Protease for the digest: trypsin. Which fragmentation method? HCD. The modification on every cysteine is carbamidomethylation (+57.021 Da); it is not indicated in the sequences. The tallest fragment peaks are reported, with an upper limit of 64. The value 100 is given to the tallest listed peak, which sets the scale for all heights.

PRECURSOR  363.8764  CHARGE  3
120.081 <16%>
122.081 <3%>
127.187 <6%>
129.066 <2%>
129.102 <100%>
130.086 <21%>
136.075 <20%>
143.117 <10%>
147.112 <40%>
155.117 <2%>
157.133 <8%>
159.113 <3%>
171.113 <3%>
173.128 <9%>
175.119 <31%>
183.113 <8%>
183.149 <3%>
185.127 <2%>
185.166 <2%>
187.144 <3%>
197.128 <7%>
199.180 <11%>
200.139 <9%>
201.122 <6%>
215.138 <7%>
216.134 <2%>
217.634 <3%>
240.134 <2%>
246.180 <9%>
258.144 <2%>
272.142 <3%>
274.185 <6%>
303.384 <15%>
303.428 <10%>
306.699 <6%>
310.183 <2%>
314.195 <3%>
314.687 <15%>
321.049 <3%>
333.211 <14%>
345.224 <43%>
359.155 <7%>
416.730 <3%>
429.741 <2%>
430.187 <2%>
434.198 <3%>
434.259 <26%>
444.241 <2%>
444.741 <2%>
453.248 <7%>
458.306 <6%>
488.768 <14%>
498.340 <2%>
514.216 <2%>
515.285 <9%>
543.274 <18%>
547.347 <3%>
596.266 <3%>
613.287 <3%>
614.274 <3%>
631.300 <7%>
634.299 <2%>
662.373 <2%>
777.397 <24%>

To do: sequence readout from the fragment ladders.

For precursor m/z 363.8764 and charge 3+: neutral mass 1088.607 Da.

For the y series, read from the C-terminus and start from water plus a proton (19.018):
y1 147.112: +128.094 = K
y2 246.180: +99.068 = V
y3 333.211: +87.031 = S
y4 434.259: +101.048 = T
y5 547.347: +113.088 = L/I
y6 662.373: +115.026 = D
y7 777.397: +115.024 = D
From the end of the y ladder to the whole peptide (MH+): 312.22 = tentatively R + R

b ladder as read from the N-terminus, with a proton (1.007) as the base:
b2 185.127: +184.120 = possibly A + L/I (order not shown)
b? 543.274: +358.147 = a gap (residues unknown)

Given the precursor mass, the b ion at 185.127 and the y ion at 777.397 break bonds that are 128.10 apart: K

That gives (184.120 Da)KDDLTSVK; these steps do not settle the rest. Each L may be isoleucine.

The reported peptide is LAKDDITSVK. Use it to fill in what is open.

LA weighs 184.121, for the gap of 184.120.
The peptide's calculated mass is 1088.608 Da.

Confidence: 99%
Explained peaks: 129.102 [y1-H2O] | 130.086 [y1-NH3] | 147.112 [y1] | 157.133 [a2] | 185.127 [b2] | 217.634 [y4 2+] | 246.180 [y2] | 272.142 [b5 2+] | 333.211 [y3] | 359.155 [internal-KDD] | 434.259 [y4] | 444.241 [y8-H2O 2+] | 444.741 [y8-NH3 2+] | 453.248 [y8 2+] | 488.768 [y9 2+] | 515.285 [a5] | 543.274 [b5] | 547.347 [y5] | 662.373 [y6] | 777.397 [y7]